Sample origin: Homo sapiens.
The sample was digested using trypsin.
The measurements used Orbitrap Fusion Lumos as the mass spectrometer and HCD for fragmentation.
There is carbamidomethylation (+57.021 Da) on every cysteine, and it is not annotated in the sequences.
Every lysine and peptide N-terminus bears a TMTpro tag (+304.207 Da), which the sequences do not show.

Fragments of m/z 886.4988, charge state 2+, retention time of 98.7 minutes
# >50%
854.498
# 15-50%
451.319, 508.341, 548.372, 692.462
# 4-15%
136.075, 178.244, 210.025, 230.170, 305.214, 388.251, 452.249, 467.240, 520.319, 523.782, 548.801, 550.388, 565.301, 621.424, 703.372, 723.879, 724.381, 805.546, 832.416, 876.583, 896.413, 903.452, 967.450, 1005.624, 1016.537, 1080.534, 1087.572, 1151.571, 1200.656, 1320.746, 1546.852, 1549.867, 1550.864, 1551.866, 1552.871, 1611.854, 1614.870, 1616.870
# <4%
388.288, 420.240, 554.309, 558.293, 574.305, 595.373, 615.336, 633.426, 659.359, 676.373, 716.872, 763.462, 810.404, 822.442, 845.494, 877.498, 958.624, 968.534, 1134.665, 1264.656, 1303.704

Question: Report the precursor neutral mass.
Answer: Evaluating 2 × (m/z − 1.00728) gives 1770.983 Da.

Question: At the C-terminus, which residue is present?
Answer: Lysine (K).

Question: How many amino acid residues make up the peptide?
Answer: The peptide is 10 residues long.

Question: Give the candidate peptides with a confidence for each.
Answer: M(+15.99)WEEAIALGK - firm

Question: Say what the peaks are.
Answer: 451.319 is y1 +K, 508.341 is y2 +G, 621.424 is y3 +L, 692.462 is y4 +A, 805.546 is y5 +I, 876.583 is y6 +A, 1005.624 is y7 +E, 1134.665 is y8 +E, 1320.746 is y9 +W, 452.249 is b1 +M(+15.99), 896.413 is b4 +WEE, 967.450 is b5 +A, 1080.534 is b6 +I, 1151.571 is b7 +A, 1264.656 is b8 +L, 703.372 is b3-CH4SO, 832.416 is b4-CH4SO, 903.452 is b5-CH4SO, 1016.537 is b6-CH4SO, 1087.572 is b7-CH4SO, 1200.656 is b8-CH4SO, 854.498 is p-CH4SO++, 877.498 is p-H2O++, 305.214 is cleaved tag

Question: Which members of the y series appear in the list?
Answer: y1, y2, y3, y4, y5, y6, y7, y8 and y9.

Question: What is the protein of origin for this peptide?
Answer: Dedicator of cytokinesis protein 1 (DOCK1, Q14185), residues 1289 to 1298.

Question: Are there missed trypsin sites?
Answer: None were missed.